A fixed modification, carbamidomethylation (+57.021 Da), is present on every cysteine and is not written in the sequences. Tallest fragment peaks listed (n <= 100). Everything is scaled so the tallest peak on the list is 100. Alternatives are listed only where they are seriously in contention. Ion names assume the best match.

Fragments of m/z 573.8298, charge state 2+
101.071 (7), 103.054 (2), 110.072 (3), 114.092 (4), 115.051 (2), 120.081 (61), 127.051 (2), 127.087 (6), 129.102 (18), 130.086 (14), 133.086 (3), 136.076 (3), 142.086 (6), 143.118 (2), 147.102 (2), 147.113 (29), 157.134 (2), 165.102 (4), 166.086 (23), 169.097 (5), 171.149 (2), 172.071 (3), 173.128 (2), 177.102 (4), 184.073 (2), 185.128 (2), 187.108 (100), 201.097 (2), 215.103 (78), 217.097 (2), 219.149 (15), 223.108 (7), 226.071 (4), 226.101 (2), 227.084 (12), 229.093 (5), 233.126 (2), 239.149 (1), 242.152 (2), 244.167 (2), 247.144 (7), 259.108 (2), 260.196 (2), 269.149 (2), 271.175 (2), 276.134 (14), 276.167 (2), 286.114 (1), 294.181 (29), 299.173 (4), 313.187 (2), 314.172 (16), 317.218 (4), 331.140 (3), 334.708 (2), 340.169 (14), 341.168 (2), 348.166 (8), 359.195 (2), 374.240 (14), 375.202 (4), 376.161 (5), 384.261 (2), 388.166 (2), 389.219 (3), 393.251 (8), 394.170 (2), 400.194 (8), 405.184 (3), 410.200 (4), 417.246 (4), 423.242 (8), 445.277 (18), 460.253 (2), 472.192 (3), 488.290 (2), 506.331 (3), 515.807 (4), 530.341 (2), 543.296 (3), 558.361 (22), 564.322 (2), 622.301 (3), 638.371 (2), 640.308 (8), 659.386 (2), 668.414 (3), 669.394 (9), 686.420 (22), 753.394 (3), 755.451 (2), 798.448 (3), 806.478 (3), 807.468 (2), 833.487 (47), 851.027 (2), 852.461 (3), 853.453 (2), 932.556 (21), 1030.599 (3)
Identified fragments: 101.071 immonium Q; 115.051 internal GG; 120.081 immonium F; 129.102 y1-H2O; 130.086 y1-NH3; 147.113 y1; 157.134 internal LA-CO; 185.128 internal LA; 187.108 a2; 215.103 b2; 219.149 internal VF-CO; 242.152 internal QL; 247.144 internal VF; 260.196 y2; 276.134 internal FQ; 299.173 internal LAGG; 313.187 internal QLA; 314.172 b3; 317.218 y3; 374.240 y4; 375.202 internal VFQ; 389.219 internal FQL; 417.246 y8^2+; 445.277 y5; 460.253 internal FQLA; 488.290 internal VFQL; 558.361 y6; 669.394 y7-NH3; 686.420 y7; 833.487 y8; 932.556 y9
Candidate: DVVFQLAGGIK
Estimated confidence: 0.99
Formula: C53H87N13O15
Error: +0.5 ppm
Explained intensity: 66%
Backbone bonds with an ion: 9 of 10
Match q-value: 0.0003

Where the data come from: Enzyme used for proteolysis: trypsin. Instrument and fragmentation method: Q Exactive HF, HCD.